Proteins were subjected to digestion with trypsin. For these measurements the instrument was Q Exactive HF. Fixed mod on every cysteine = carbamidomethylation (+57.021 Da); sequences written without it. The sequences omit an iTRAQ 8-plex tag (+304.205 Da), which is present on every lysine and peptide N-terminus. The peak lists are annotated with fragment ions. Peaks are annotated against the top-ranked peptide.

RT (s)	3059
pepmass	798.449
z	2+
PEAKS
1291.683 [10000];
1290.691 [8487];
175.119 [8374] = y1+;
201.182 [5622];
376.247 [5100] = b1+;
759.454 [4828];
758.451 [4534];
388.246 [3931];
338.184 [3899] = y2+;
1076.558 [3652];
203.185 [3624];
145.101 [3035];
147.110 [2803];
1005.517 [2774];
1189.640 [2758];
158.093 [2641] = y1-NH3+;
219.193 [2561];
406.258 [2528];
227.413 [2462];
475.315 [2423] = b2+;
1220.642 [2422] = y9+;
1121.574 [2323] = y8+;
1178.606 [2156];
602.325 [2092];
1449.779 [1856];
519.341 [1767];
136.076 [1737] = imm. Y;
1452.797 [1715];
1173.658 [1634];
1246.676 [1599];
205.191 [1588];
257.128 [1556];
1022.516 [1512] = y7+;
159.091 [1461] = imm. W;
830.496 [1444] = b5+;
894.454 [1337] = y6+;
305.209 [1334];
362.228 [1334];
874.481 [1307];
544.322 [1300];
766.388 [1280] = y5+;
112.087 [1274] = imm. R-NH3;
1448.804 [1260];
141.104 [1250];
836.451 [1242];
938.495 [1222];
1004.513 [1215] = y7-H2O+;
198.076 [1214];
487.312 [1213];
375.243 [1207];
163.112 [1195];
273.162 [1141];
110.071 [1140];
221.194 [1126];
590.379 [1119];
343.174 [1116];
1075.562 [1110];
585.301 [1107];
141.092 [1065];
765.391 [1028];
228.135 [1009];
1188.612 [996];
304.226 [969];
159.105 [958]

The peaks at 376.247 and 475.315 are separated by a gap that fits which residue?
That is a gap of 99.068, so it matches valine (V) (residue mass 99.068).

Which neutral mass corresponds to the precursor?
Subtract 1.00728 from the m/z and multiply the result by 2: 1594.883 Da.

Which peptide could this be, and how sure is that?
AVVQQWLEYR (90%)

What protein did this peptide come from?
GST C-terminal domain-containing protein (A0A8C2RMB6), residues 69 to 78; the same sequence is also encoded elsewhere (other genes: 5).